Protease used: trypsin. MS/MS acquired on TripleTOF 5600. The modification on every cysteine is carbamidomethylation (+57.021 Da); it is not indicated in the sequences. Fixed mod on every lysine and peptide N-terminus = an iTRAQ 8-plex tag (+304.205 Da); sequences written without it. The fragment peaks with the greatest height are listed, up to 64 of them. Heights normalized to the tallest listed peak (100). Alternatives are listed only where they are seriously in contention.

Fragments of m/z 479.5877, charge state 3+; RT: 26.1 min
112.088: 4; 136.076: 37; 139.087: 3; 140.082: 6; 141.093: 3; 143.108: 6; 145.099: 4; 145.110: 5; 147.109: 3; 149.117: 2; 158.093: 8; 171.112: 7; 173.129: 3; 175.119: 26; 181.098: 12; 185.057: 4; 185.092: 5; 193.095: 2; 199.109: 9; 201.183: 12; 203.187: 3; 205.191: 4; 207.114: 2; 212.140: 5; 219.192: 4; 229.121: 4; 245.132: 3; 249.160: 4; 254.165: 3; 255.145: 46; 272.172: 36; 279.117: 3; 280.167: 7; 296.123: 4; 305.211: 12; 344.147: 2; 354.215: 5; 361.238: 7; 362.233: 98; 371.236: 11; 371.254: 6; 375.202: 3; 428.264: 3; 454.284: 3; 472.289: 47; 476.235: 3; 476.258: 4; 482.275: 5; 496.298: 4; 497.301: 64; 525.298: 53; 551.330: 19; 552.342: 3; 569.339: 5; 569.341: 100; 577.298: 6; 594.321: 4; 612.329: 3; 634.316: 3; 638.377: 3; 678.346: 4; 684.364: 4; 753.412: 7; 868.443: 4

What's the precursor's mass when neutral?
1435.741 Da, where the mass equals 3 times (m/z − 1.00728).

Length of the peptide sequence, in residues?
10 residues.

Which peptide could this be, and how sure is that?
1. GYLDDPTVPR	near certain

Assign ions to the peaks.
112.09 imm. R-NH3; 136.08 imm. Y; 158.09 y1-NH3; 171.11 internal PT-CO; 175.12 y1; 181.10 internal PT-H2O; 199.11 internal PT; 255.15 y2-NH3; 272.17 y2; 305.21 tag ion; 344.15 internal LDD; 354.22 y3-NH3; 362.23 b1; 371.24 y3; 454.28 y4-H2O; 472.29 y4; 497.30 a2; 525.30 b2; 551.33 y5-H2O; 569.34 y5; 638.38 b3; 684.36 y6; 753.41 b4; 868.44 b5

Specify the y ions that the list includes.
y1, y2, y3, y4, y5 and y6.

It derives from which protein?
Glucose-6-phosphate 1-dehydrogenase (G6PD, A0ABI7VT67), residues 361 to 370.

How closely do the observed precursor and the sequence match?
Calculation gives m/z 479.5944, hence an error of -14.0 ppm.

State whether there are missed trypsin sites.
There are none.